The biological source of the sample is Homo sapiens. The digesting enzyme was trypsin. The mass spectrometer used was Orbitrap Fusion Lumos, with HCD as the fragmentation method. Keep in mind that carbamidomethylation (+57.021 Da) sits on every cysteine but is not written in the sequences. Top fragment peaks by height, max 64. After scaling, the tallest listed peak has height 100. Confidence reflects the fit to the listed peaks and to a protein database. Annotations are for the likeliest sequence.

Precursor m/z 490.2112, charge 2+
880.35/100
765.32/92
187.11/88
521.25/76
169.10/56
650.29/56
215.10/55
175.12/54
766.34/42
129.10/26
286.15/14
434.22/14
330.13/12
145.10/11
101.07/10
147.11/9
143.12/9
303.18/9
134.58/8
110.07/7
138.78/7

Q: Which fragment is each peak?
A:
175.12	y1 +R
303.18	y2 +Q
434.22	y3 +M
521.25	y4 +S
650.29	y5 +E
765.32	y6 +D
880.35	y7 +D
215.10	b2 +VD
330.13	b3 +D
286.15	y2-NH3
187.11	a2
101.07	imm Q

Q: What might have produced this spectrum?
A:
  VDDESMQR: very high

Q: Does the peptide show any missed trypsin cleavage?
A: Zero.

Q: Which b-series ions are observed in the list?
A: b2 and b3.

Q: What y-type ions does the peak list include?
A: y1, y2, y3, y4, y5, y6 and y7.

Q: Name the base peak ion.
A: The peak at m/z 880.35 is y7: the last 7 residues (DDESMQR), charge 1+.